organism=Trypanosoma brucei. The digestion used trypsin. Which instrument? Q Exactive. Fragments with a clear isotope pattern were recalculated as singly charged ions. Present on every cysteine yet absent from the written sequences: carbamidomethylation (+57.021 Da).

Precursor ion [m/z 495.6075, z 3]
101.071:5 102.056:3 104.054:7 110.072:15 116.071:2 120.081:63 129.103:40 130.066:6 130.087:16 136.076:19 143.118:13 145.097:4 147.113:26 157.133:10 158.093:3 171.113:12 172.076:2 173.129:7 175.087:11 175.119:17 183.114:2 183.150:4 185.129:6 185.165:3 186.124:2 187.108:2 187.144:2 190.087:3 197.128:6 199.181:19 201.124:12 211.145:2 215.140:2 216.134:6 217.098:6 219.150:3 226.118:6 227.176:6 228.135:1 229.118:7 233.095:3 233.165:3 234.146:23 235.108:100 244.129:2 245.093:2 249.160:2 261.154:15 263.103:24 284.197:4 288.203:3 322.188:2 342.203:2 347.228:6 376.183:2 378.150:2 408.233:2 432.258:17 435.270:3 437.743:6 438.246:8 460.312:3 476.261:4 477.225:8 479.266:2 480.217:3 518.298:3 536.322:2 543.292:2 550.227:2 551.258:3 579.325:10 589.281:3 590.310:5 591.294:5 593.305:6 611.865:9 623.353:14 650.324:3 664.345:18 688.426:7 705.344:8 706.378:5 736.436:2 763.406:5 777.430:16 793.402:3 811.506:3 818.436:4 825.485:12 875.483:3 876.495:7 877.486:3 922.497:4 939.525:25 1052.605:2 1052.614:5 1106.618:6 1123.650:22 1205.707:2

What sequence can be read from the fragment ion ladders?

Converting the precursor at m/z 495.6075 (3+) to neutral mass gives 1483.801 Da.

Take water plus a proton (19.018) as the start and read the y series from the C-terminus:
y1 147.113: +128.095 = K
y2 234.146: +87.033 = S
y3 347.228: +113.082 = L/I
y4 460.312: +113.084 = L/I
y6 688.426: +228.114 = maybe D + L/I, or E + V; order not shown
y7 825.485: +137.059 = H
y8 939.525: +114.040 = N
y9 1052.614: +113.089 = L/I
y10 1123.650: +71.036 = A
Gap between the last y ion and the whole peptide (MH+): 361.16 = a gap, not read here

Partial sequence: (361.16 Da)ALNH(228.114 Da)LLSK. Any L could be I.

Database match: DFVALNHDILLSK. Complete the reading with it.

DFV weighs 361.164, for the gap of 361.16.
DI weighs 228.111, for the gap of 228.114.
Peptide mass: 1483.803 Da (calculated).

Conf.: very high, 99%
Peaks accounted for:
110.072	Imm-H
120.081	Imm-F
129.103	y1-H2O
130.087	y1-NH3
143.118	VA-CO internal
147.113	y1
157.133	AL-CO internal
171.113	VA internal
173.129	LS-CO internal
183.114	LS-H2O internal
185.129	AL internal
199.181	IL-CO internal
201.124	LS internal
216.134	y2-H2O
227.176	IL internal
228.135	LN internal
229.118	DI internal
234.146	y2
235.108	a2
245.093	b2-H2O
263.103	b2
284.197	VAL internal
342.203	DIL internal
347.228	y3
460.312	y4
479.266	HDIL internal
480.217	LNHD internal
518.298	y9-NH3++
611.865	y11++
688.426	y6
825.485	y7
922.497	y8-NH3
939.525	y8
1052.614	y9
1106.618	y10-NH3
1123.650	y10